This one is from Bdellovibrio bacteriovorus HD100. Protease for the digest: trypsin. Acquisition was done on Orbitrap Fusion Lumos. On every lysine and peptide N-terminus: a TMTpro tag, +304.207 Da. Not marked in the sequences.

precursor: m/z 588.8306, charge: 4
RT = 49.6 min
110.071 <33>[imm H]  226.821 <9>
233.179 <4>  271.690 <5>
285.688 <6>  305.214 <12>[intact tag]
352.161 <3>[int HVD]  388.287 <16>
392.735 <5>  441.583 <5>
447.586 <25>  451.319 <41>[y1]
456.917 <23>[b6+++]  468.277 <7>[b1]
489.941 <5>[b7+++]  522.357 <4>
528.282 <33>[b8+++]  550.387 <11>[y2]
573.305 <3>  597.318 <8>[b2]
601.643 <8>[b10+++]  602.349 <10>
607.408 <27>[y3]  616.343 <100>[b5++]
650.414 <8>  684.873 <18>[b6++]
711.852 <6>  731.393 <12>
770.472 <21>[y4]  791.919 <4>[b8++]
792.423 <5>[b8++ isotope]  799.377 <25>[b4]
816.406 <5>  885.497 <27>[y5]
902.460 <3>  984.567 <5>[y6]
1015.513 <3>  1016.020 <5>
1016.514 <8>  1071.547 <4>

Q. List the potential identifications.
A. YESDKHVDYGVK, high, 99%